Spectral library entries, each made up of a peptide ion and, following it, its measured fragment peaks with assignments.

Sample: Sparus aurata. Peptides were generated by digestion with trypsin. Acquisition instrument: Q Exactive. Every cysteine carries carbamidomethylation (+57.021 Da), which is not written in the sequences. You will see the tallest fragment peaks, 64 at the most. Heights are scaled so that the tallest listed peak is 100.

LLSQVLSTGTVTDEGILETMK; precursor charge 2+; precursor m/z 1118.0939
	156.162=18
	173.480=23
	175.059=19
	196.549=24
	199.180=45 a2
	204.904=19
	213.159=25 internal VL
	216.097=67 internal SQ
	227.176=37 b2
	284.160=21
	315.166=73 internal SQV
	331.234=24
	356.056=19
	379.200=29 y3
	397.243=23
	428.249=49 internal LSQV
	437.278=19
	442.265=59 b4
	496.311=28
	508.242=35 y4
	513.338=28 a5
	541.334=47 b5
	597.684=25
	621.326=49 y5
	628.878=20
	792.433=25
	913.092=21
	920.472=46 y8
	935.310=23
	1090.017=21
	1136.549=84 y10
	1147.120=21
	1235.613=34 y11
	1263.743=30
	1393.687=94 y13
	1494.737=55 y14
	1496.727=35
	1581.771=100 y15
	1674.883=22
	1694.841=92 y16
	1769.071=27
Confidence: almost certain